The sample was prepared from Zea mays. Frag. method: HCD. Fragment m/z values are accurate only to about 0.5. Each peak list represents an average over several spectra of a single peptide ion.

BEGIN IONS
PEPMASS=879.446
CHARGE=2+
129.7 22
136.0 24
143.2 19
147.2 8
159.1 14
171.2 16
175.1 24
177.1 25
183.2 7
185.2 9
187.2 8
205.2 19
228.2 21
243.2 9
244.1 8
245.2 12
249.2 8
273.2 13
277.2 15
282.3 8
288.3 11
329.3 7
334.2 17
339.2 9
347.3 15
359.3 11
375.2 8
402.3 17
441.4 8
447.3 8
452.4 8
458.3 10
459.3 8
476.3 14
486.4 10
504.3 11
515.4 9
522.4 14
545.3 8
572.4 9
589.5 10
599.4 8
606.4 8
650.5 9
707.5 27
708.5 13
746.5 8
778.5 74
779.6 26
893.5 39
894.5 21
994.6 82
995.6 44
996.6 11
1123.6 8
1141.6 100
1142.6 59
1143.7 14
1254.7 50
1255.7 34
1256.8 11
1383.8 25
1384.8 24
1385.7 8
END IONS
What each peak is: 175.1 is y1 +R, 288.3 is y2 +I, 359.3 is y3 +A, 522.4 is y4 +Y, 650.5 is y5 +Q, 707.5 is y6 +G, 778.5 is y7 +A, 893.5 is y8 +D, 447.3 is y8^2, 994.6 is y9 +T, 1141.6 is y10 +F, 1254.7 is y11 +L, 1383.8 is y12 +E, 171.2 is b2 +GI, 228.2 is b3 +G, 375.2 is b4 +F, 504.3 is b5 +E, 1123.6 is y10-H2O, 486.4 is b5-H2O, 599.4 is b6-H2O, 746.5 is b7-H2O, 143.2 is a2, 347.3 is a4, 476.3 is a5, 589.5 is a6, 136.0 is imm. Y, 708.5 is y6 13C, 779.6 is y7 13C, 894.5 is y8 13C, 995.6 is y9 13C, 1142.6 is y10 13C, 1255.7 is y11 13C, 1384.8 is y12 13C
Putative peptide: GIGFELFTDAGQYAIR
Reliability: firm
Competing matches: none
Mods: none | Formula: C81H120N20O24 | Calculated mass: 1756.8784 Da | Matched intensity: 71% | Bond coverage: 14 of 15 | Stretches of unproven order: G1-I2